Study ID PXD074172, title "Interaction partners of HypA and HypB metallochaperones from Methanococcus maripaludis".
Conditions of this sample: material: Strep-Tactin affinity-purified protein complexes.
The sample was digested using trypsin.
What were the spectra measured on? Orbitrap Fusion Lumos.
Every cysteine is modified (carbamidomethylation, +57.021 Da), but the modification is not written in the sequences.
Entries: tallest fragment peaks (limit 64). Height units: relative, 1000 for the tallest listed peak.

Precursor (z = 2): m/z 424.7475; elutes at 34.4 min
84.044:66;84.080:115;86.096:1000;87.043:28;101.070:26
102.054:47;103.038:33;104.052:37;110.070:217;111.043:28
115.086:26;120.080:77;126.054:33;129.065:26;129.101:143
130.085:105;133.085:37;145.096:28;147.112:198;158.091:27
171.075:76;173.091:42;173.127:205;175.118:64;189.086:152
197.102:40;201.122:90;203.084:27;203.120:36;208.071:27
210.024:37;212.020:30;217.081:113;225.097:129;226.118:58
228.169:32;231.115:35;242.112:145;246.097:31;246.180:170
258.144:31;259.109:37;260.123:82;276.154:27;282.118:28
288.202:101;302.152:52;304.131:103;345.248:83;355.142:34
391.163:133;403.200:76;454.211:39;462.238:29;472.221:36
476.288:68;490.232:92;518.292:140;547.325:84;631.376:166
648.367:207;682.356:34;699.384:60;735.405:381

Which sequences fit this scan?
ISTAMVVK
Conf.: almost certain, 99%
Runners-up: none

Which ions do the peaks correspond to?
- 86.096: Imm-L/I
- 735.405: y7
- 648.367: y6
- 173.127: a2
- 147.112: y1
- 246.180: y2
- 189.086: int. ST
- 242.112: int. STA-H2O
- 129.101: y1-H2O
- 391.163: int. STAM
- 84.080: Imm-K-NH3
- 130.085: y1-NH3
- 304.131: int. TAM
- 201.122: b2
- 547.325: y5
- 345.248: y3
- 260.123: int. STA
- 171.075: int. ST-H2O
- 403.200: int. TAMV
- 476.288: y4
- 302.152: int. AMV
- 173.091: int. TA
- 104.052: Imm-M
- 203.120: int. MV-CO
- 231.115: int. MV
- 228.169: y2-H2O
- 145.096: int. TA-CO
- 203.084: int. AM

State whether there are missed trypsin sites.
Missed cleavages: none.

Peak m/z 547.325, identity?
m/z 547.325, ion y5, the last 5 residues (AMVVK), charge 1+.